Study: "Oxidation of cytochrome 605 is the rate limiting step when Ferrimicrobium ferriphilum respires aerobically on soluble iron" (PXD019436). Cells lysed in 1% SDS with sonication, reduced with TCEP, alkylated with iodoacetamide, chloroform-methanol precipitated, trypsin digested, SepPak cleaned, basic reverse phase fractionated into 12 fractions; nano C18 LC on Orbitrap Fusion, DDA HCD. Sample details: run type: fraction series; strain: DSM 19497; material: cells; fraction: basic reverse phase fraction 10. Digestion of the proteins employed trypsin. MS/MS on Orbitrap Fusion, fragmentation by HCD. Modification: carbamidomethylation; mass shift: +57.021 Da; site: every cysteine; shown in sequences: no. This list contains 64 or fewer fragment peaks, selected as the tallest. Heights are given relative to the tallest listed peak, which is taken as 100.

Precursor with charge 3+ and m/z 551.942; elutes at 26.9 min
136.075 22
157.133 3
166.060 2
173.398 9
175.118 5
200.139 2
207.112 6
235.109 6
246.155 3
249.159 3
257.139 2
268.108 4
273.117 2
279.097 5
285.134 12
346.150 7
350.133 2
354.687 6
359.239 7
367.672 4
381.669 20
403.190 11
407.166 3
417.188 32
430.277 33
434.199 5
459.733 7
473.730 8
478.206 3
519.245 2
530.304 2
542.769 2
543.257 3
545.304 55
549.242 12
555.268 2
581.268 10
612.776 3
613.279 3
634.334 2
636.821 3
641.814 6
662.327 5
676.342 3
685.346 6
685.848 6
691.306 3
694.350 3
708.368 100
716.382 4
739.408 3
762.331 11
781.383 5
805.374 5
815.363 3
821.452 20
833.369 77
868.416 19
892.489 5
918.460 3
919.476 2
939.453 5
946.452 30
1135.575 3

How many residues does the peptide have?
It has 15 residues.

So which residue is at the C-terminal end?
Arginine, i.e. R.

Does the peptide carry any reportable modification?
Modifications to report: none.

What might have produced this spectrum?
{"FHPHGDAAIYDALAR": "almost certain"}

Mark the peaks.
imm(Y) 136.075; y1 175.118; y2 246.155; a2 257.139; YD internal 279.097; b2 285.134; b6++ 346.150; YDA internal 350.133; y6++ 354.687; y3 359.239; b7++ 381.669; PHGD internal 407.166; b8++ 417.188; y4 430.277; b9++ 473.730; PHGDA internal 478.206; b4 519.245; y5 545.304; PHGDAA internal 549.242; b11++ 612.776; b11++ isotope 613.279; y12++ 636.821; y13-H2O++ 676.342; y13++ 685.346; y13++ isotope 685.848; y6 708.368; b7 762.331; a8 805.374; b8-H2O 815.363; y7 821.452; b8 833.369; y8 892.489; a9 918.460; b9 946.452; y11 1135.575

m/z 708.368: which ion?
The annotation at m/z 708.368 is y6, which stands for the last 6 residues (YDALAR), charge 1+.

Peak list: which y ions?
y1, y2, y3, y4, y5, y6, y7, y8, y11, y12 and y13.

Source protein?
DNA topoisomerase (ATP-hydrolyzing) (gyrA, A0A0D8FTI6), residues 82 to 96.